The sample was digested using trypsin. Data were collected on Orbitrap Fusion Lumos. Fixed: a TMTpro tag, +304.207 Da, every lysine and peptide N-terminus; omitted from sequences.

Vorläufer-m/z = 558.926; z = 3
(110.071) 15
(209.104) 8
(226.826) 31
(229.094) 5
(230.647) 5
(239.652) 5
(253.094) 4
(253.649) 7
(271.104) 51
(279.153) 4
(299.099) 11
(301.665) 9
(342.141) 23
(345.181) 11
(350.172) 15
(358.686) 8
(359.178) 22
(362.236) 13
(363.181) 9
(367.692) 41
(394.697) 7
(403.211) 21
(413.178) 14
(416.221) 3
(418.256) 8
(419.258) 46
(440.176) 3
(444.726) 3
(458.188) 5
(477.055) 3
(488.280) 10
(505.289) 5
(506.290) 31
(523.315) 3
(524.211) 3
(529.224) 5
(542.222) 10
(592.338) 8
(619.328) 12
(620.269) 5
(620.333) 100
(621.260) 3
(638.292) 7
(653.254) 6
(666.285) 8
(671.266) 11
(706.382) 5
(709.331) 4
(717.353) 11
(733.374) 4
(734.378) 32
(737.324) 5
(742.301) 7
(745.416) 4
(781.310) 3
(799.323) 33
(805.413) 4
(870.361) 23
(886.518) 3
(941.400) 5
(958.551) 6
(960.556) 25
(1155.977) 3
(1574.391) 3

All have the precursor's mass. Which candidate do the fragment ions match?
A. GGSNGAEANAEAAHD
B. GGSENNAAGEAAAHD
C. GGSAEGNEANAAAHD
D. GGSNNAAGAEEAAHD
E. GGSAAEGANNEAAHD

Option: D; peptide: GGSNNAAGAEEAAHD.

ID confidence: 0.99
Interpreted peaks:
110.071,imm H
209.104,internal-AH
229.094,internal-NN
253.094,y2-H2O
271.104,y2
342.141,y3
362.236,b1
413.178,y4
419.258,b2
488.280,b3-H2O
506.290,b3
524.211,y5-H2O
542.222,y5
592.338,a4
620.333,b4
653.254,y6-H2O
671.266,y6
706.382,a5
717.353,b5-NH3
734.378,b5
742.301,y7
781.310,y8-H2O
799.323,y8
805.413,b6
870.361,y9
941.400,y10